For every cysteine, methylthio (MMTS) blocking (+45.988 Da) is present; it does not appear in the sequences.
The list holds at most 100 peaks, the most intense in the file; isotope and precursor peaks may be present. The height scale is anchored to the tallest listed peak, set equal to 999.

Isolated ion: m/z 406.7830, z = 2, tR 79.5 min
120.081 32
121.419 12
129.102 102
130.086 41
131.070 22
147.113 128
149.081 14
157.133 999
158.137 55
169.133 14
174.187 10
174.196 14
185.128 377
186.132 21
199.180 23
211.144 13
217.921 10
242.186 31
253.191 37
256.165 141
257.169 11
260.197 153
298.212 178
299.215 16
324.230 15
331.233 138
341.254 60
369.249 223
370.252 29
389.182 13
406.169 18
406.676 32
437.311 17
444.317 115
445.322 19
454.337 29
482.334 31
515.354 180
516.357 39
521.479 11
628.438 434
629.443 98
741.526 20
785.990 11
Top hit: AILALALK
P(correct): 99%
Modified residues: none
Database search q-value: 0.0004
From protein: Uncharacterized protein (AXG93_4360s1130, A0A176W1C0)
Taxon: Marchantia polymorpha
Precursor neutral mass: 811.551 Da
Residues the ladder does not order: none
Annotated peaks: 147.113 y1, 260.197 y2, 331.233 y3, 444.317 y4, 515.354 y5, 628.438 y6, 741.526 y7, 185.128 b2, 298.212 b3, 369.249 b4, 482.334 b5, 129.102 y1-H2O, 130.086 y1-NH3, 242.186 y2-H2O, 157.133 a2, 341.254 a4, 454.337 a5, 256.165 internal ALA, 158.137 a2 13C, 186.132 b2 13C, 257.169 internal ALA 13C, 299.215 b3 13C, 370.252 b4 13C, 445.322 y4 13C, 516.357 y5 13C, 629.443 y6 13C

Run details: Source organism: Marchantia polymorpha. Protease: trypsin. Acquisition details: instrument Orbitrap Exploris 480, fragmentation HCD.